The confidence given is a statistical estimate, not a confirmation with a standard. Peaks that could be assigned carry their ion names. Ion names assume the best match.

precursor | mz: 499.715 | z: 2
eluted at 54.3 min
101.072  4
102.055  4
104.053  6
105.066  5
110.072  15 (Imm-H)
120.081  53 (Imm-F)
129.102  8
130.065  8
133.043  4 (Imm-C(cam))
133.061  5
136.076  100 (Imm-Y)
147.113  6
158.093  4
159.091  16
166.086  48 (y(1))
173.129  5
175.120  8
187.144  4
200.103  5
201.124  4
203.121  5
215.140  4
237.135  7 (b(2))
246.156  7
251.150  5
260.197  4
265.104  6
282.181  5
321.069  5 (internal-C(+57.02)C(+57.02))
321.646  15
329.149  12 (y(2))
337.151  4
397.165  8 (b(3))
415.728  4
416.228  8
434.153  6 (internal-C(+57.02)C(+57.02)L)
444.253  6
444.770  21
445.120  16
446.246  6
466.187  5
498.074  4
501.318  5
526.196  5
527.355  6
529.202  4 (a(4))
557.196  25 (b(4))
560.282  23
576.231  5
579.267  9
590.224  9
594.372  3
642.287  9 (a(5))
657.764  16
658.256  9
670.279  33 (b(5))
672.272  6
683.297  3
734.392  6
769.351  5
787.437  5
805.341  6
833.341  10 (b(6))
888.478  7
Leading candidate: VHC(+57.02)C(+57.02)LYF - fairly high, 90%
PTMs: carbamidomethylation on C3 and carbamidomethylation on C4; Calculated mass: 997.4150 Da; Matched intensity: 50%; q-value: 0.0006; Specificity: one end was not made by the enzyme; Residues the ladder does not order: V1-H2

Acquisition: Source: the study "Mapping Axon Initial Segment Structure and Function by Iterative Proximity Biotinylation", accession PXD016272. Species: Rattus norvegicus. The sample: strain: Sprague-Dawley; material: primary hippocampal neurons; extract: streptavidin pull-down of biotinylated proteins. Digestion enzyme: trypsin. Acquired with HCD fragmentation.